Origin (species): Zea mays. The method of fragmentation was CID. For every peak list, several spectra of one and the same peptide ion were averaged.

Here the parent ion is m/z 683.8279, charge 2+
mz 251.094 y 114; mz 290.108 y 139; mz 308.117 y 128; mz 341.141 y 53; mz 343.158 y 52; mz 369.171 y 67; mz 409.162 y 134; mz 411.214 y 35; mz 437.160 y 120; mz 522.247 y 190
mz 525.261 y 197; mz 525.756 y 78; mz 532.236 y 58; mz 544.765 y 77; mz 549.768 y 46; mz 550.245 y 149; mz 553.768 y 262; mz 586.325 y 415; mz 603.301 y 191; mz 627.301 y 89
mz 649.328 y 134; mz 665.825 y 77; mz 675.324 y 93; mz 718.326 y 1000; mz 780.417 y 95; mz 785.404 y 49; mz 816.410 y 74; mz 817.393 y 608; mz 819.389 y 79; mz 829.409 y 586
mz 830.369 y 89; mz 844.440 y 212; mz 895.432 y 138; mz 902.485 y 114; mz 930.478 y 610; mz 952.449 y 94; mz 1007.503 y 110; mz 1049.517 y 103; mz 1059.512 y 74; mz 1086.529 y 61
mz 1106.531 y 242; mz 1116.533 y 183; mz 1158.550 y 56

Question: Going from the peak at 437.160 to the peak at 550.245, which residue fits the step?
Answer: The gap is 113.085, which matches leucine or isoleucine (L/I), residue mass 113.084.

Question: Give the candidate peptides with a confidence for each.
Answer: YSGELVDDELAR
Assignment confidence: very high

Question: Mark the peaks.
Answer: 251.094 -> b2, 290.108 -> b3-H2O, 308.117 -> b3, 409.162 -> a4, 437.160 -> b4, 522.247 -> a5, 532.236 -> b5-H2O, 549.768 -> y10-H2O++, 550.245 -> b5, 603.301 -> y5, 718.326 -> y6, 817.393 -> y7, 930.478 -> y8, 1059.512 -> y9, 1116.533 -> y10